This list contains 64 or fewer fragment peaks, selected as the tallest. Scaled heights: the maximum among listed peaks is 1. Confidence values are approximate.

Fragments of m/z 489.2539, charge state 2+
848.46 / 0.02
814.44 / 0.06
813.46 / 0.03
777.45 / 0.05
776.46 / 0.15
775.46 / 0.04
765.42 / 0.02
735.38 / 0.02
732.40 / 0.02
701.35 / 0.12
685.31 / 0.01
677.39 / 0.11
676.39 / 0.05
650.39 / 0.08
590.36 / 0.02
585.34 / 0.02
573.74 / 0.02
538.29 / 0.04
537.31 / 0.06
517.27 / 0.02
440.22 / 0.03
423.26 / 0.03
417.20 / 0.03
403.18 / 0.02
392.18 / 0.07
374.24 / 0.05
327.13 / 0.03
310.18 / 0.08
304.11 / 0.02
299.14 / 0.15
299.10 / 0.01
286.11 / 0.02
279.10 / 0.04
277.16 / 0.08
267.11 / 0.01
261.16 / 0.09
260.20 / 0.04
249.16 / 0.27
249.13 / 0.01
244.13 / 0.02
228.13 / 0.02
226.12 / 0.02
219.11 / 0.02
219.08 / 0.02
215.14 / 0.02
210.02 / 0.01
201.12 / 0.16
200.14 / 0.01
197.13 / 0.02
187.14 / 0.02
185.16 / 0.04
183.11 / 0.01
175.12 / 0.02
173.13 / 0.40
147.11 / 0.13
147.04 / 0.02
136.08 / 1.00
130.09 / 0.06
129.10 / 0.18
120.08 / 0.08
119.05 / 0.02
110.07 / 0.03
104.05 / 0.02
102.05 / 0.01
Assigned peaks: Y immonium 136.08 | a2 249.16 | y1-H2O 129.10 | y1 147.11 | y5 701.35 | b2 277.16 | y2 310.18 | IYD internal 392.18 | y1-NH3 130.09 | y6 814.44 | YD internal 279.10 | y4 538.29 | y3 423.26 | b3 440.22
Call: YIYDLYK
Chance of being right: 75%
Alternatives: YIYDIYK (confidence 20%)
Measured neutral mass: 976.493 Da

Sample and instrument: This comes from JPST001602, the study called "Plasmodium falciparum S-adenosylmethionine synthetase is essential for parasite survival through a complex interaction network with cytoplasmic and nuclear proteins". Proteolysis was carried out with trypsin. The experiment used HCD for fragmentation.